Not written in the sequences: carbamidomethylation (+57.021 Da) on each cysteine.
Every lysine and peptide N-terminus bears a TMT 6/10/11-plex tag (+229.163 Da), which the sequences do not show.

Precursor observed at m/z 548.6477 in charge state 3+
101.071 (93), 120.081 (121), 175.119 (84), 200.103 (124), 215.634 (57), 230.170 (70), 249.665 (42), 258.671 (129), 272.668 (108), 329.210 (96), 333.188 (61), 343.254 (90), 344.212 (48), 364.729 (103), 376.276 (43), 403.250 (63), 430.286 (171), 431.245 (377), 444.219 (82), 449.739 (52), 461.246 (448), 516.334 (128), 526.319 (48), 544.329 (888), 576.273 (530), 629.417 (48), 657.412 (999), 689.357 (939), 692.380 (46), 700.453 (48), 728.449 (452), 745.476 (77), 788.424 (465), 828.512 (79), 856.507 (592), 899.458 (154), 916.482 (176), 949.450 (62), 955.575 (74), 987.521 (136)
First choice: NSILAQVLDQSAR
Posterior probability: 99%
PTMs: only the fixed ones; Calculated mass: 1642.9205 Da; Precursor error: +0.5 ppm; Backbone bonds with an ion: 11 of 12; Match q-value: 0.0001; Taxon: Felis catus; Neutral mass: 1642.921 Da
Identified fragments: 101.07 = immonium Q, 175.12 = y1, 200.10 = int(AQ), 230.17 = intact tag, 333.19 = y3, 344.21 = b1, 403.25 = a2, 431.25 = b2, 444.22 = y4-NH3, 449.74 = y8-H2O²⁺, 461.25 = y4, 516.33 = a3, 526.32 = b3-H2O, 544.33 = b3, 576.27 = y5, 629.42 = a4, 657.41 = b4, 689.36 = y6, 700.45 = a5, 728.45 = b5, 788.42 = y7, 828.51 = a6, 856.51 = b6, 899.46 = y8-NH3, 916.48 = y8, 955.58 = b7, 987.52 = y9

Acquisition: Taxonomy: Felis catus. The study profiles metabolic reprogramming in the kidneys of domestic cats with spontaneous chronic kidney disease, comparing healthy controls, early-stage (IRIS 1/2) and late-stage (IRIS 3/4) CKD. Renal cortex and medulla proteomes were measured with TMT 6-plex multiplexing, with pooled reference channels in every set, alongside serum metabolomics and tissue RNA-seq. Experimental condition: material: kidney medulla. Proteins were subjected to digestion with trypsin. Instrument for these spectra: Orbitrap Fusion Lumos.